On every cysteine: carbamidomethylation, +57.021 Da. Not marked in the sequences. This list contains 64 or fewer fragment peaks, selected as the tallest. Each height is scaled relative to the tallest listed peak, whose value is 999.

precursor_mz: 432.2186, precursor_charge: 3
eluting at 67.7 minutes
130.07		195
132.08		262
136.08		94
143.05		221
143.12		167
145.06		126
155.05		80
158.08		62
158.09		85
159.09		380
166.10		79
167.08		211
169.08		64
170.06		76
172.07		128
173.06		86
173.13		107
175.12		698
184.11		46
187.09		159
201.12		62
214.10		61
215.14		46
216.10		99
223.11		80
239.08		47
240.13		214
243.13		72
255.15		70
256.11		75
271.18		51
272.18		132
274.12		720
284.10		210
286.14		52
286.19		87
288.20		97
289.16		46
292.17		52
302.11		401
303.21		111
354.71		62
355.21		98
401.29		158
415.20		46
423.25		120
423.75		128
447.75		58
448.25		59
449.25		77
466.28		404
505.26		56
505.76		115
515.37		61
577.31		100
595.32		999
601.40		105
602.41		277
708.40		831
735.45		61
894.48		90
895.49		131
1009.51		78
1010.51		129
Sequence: DGIDWIEYKR (prob. 0.99)
Chemical formula: C59H87N15O18; Theoretical neutral mass: 1293.6354 Da; Precursor mass error: -1.1 ppm; Matched intensity: 58%; Cleavages seen: 8 of 9; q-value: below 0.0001; Neutral mass: 1293.634 Da; Order not shown by the fragments: D1-G2
Fragment annotation: {"175.12": "y1+", "303.21": "y2+", "466.28": "y3+", "595.32": "y4+", "708.40": "y5+", "354.71": "y5++", "894.48": "y6+", "447.75": "y6++", "1009.51": "y7+", "505.26": "y7++", "173.06": "b2+", "286.14": "b3+", "158.09": "y1-NH3+", "286.19": "y2-NH3+", "449.25": "y3-NH3+", "577.31": "y4-H2O+", "289.16": "y4-H2O++", "155.05": "b2-H2O+", "145.06": "a2+", "215.14": "internal-IE-CO", "243.13": "internal-IE", "274.12": "internal-DW-CO", "292.17": "internal-YK", "302.11": "internal-DW", "415.20": "internal-IDW", "136.08": "immonium Y", "159.09": "immonium W", "448.25": "y6++ iso1"}

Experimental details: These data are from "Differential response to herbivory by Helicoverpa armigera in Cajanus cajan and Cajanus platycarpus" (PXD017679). Sample from Cajanus cajan. Experimental condition: material: leaf. The proteins underwent trypsin digestion. Run on Q Exactive HF.